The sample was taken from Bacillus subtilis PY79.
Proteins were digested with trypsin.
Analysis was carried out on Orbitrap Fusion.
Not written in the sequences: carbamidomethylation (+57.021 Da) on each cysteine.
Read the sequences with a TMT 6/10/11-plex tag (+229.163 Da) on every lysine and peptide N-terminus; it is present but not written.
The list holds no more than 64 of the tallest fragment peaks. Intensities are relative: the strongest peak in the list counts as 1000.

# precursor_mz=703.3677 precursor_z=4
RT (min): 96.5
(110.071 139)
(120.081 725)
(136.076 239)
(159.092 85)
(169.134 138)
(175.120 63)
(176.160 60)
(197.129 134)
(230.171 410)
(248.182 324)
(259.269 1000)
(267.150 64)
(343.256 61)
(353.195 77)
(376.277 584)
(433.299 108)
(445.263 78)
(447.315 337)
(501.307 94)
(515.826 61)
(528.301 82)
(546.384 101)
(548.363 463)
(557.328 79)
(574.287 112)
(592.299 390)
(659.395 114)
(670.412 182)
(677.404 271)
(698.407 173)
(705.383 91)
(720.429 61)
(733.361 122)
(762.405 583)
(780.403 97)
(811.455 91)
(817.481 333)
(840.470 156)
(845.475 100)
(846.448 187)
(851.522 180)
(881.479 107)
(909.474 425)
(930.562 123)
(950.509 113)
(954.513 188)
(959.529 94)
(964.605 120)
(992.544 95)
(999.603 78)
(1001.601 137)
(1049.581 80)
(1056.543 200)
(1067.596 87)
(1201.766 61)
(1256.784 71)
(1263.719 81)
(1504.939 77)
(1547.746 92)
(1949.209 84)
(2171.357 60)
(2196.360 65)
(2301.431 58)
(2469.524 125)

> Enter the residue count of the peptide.
The peptide has 21 residues.

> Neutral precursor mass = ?
2809.442 Da; that is (m/z − 1.00728) times 4.

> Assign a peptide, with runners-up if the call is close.
1. AGSM[+15.9949]IGFFFTNEPVINYETAK (prob. 99%)

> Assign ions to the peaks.
y1 +K 376.277
y2 +A 447.315
y3 +T 548.363
y4 +E 677.404
y5 +Y 840.470
y6 +N 954.513
y7 +I 1067.596
y9 +PV 1263.719
b3 +AGS 445.263
b4 +M[+15.9949] 592.299
b5 +I 705.383
b6 +G 762.405
b7 +F 909.474
b8 +F 1056.543
b12 1547.746
y4-H2O 659.395
y7-H2O 1049.581
b4-CH4SO 528.301
b4-H2O 574.287
b6-CH4SO 698.407
b7-CH4SO 845.475
b8-CH4SO 992.544
a7 881.479
int. PV-CO 169.134
int. PV 197.129
F immonium 120.081
Y immonium 136.076
tag ion 230.171